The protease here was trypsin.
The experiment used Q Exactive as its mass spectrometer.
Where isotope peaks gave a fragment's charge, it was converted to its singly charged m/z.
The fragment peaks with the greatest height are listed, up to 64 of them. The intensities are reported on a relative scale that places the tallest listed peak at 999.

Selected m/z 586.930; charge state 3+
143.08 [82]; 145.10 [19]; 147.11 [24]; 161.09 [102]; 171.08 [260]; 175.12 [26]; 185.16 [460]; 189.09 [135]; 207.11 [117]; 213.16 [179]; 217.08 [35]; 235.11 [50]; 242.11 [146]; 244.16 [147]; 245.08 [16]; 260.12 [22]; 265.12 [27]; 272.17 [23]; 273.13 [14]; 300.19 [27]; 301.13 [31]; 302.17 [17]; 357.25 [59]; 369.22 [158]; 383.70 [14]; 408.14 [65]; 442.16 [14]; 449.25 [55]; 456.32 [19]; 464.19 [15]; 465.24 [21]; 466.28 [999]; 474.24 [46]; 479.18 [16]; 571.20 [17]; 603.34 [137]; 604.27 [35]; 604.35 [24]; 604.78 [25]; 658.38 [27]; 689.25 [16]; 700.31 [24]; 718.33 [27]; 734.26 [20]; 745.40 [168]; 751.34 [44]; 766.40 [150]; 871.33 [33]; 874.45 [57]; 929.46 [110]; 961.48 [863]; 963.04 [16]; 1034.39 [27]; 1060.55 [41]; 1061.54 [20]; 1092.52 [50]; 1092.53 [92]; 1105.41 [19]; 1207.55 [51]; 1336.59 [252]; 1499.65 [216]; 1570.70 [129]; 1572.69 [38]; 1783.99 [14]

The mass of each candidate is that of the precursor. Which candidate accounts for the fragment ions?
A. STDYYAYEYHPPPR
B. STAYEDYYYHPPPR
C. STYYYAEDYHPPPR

Choose B, STAYEDYYYHPPPR. b and y ion matches: 10 for A, 17 for B and 10 for C.

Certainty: 0.99
Fragment assignments: 161.09 -> a2; 171.08 -> b2-H2O; 175.12 -> y1; 189.09 -> b2; 207.11 -> internal AY-CO; 217.08 -> internal ED-CO; 235.11 -> internal AY; 242.11 -> b3-H2O; 245.08 -> internal ED; 260.12 -> b3; 272.17 -> y2; 301.13 -> internal YH; 302.17 -> y5 2+; 369.22 -> y3; 383.70 -> y6 2+; 408.14 -> internal YED; 442.16 -> internal DYY; 449.25 -> y4-NH3; 464.19 -> internal YYH; 465.24 -> y7 2+; 466.28 -> y4; 603.34 -> y5; 766.40 -> y6; 929.46 -> y7; 1092.53 -> y8; 1207.55 -> y9; 1336.59 -> y10; 1499.65 -> y11; 1570.70 -> y12